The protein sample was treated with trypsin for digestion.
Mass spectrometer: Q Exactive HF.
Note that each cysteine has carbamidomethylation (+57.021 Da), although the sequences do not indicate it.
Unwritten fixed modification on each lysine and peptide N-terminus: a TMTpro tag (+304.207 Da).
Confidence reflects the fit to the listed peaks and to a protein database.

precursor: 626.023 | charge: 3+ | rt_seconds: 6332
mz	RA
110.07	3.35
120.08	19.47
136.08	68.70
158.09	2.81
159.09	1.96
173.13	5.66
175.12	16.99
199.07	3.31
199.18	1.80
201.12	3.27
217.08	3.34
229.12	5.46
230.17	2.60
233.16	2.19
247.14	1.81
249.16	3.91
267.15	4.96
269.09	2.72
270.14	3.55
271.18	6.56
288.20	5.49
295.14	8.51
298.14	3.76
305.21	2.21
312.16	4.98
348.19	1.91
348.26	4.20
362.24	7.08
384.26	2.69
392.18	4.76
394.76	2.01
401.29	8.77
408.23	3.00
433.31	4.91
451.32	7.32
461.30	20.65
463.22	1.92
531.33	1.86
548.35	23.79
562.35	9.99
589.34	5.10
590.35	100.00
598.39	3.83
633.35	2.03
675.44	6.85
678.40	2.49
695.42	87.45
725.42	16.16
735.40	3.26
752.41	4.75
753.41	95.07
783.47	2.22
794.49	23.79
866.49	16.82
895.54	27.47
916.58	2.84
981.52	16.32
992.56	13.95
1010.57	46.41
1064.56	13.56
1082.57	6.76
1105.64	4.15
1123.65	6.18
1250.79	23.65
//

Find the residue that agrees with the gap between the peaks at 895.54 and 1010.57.
Measured gap 115.03 versus residue mass 115.03: a match to aspartate (D).

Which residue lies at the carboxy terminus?
R, arginine.

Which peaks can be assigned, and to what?
175.12 is y1, 288.20 is y2, 401.29 is y3, 548.35 is y4, 695.42 is y5, 794.49 is y6, 895.54 is y7, 1010.57 is y8, 1123.65 is y9, 362.24 is b1, 461.30 is b2, 590.35 is b3, 753.41 is b4, 866.49 is b5, 981.52 is b6, 1082.57 is b7, 158.09 is y1-NH3, 271.18 is y2-NH3, 384.26 is y3-NH3, 531.33 is y4-NH3, 678.40 is y5-NH3, 992.56 is y8-H2O, 1105.64 is y9-H2O, 735.40 is b4-H2O, 1064.56 is b7-H2O, 433.31 is a2, 562.35 is a3, 725.42 is a4, 173.13 is internal TV-CO, 199.07 is internal DT-H2O, 201.12 is internal TV, 217.08 is internal DT, 229.12 is internal VE, 247.14 is internal VF, 267.15 is internal FF-CO, 295.14 is internal FF, 348.19 is internal TVF, 392.18 is internal VEY, 408.23 is internal FFI, 463.22 is internal DTVF, 120.08 is imm. F, 136.08 is imm. Y, 305.21 is cleaved tag

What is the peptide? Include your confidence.
GVEYLDTVFFILR
Conf.: almost certain

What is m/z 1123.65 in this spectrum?
The peak at m/z 1123.65 is assigned to y9, which represents the last 9 residues (LDTVFFILR), charge 1+.

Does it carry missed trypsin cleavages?
The peptide contains none.

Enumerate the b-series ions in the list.
b1, b2, b3, b4, b5, b6 and b7.